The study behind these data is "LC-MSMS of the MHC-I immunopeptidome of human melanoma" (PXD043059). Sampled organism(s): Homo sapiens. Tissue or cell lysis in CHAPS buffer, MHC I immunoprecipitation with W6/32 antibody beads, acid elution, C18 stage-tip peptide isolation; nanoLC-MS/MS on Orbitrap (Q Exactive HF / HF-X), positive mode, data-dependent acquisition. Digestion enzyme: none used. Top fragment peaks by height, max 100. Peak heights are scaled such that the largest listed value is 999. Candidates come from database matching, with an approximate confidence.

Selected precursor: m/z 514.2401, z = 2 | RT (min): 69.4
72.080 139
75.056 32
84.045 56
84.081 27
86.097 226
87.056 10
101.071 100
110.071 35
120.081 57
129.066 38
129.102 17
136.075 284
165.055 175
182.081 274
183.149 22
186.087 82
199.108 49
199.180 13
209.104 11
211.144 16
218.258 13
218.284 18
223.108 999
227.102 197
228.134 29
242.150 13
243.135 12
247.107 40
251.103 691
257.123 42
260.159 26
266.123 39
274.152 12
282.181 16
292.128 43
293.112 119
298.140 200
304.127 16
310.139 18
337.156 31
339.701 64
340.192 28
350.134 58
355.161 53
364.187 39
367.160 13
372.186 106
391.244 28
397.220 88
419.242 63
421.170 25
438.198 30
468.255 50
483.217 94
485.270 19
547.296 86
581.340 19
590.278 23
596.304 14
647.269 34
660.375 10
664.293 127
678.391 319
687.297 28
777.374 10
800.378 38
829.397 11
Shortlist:
#1 SYLPEAGQY 99%
Formula: C47H66N10O16
Monoisotopic mass: 1026.4658 Da
Intensity explained: 69%
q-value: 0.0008
Order not fixed by the main ion series: S1-Y2, P4-E5
Fragment assignments: 182.081 is y1, 310.139 is y2, 367.160 is y3, 438.198 is y4, 664.293 is y6, 777.374 is y7, 251.103 is b2, 364.187 is b3, 590.278 is b5, 292.128 is y2-H2O, 293.112 is y2-NH3, 350.134 is y3-NH3, 421.170 is y4-NH3, 647.269 is y6-NH3, 223.108 is a2, 129.066 is internal AG, 183.149 is internal LP-CO, 186.087 is internal GQ, 199.108 is internal PE-CO, 211.144 is internal LP, 227.102 is internal PE, 257.123 is internal AGQ, 298.140 is internal PEA, 355.161 is internal PEAG, 483.217 is internal PEAGQ, 84.045 is immonium E-H2O, 86.097 is immonium L/I, 101.071 is immonium Q, 136.075 is immonium Y